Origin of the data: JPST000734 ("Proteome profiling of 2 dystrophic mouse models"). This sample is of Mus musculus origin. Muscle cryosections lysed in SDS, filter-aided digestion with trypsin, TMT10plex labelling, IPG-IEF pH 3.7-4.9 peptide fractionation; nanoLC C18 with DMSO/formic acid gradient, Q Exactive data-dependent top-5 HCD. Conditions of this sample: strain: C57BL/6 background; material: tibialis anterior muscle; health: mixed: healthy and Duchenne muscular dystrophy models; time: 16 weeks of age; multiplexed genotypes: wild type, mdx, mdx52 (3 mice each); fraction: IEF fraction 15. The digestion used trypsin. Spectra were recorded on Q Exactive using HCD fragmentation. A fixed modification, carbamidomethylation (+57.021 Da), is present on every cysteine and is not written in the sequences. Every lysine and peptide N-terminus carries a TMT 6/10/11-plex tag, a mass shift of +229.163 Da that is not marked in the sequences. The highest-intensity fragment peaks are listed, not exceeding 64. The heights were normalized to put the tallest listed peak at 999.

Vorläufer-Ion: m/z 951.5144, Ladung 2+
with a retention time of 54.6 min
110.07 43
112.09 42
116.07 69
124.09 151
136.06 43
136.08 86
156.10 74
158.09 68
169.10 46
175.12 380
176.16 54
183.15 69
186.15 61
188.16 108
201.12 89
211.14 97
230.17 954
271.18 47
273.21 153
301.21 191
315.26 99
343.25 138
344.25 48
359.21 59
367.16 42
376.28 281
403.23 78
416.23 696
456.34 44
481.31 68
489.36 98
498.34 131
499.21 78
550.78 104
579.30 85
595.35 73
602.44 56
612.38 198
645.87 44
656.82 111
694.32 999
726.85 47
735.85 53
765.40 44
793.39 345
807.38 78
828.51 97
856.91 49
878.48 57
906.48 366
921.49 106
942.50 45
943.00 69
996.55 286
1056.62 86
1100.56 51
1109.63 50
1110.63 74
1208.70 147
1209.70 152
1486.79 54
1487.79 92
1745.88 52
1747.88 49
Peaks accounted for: 175.12 y1 | 498.34 y4 | 612.38 y5 | 996.55 y9 | 1109.63 y10 | 1208.70 y11 | 1486.79 y13 | 301.21 b1 | 416.23 b2 | 579.30 b3 | 694.32 b4 | 793.39 b5 | 906.48 b6 | 158.09 y1-NH3 | 271.18 y2-NH3 | 481.31 y4-NH3 | 595.35 y5-NH3 | 273.21 a1 | 765.40 a5 | 878.48 a6 | 942.50 p-H2O^2+ | 943.00 p-NH3^2+ | 169.10 int PA | 183.15 int LP-CO | 211.14 int LP | 499.21 int PASEN | 112.09 imm(R-NH3) | 136.08 imm(Y) | 230.17 cleaved tag | 1209.70 y11 isotope | 1487.79 y13 isotope
Peptide: ADYN[Deamidated]VLPASENPLLR
Assignment confidence: very high, 99%
Modified residues: deamidation on N4
Chemical formula: C82[13C]4H137N20[15N]O27
Calculated monoisotopic mass: 1901.0097 Da
Precursor error: +2.4 ppm
Share of listed intensity explained: 70%
Neutral mass: 1901.014 Da
Order not shown by the fragments: P7-E10, P12-L14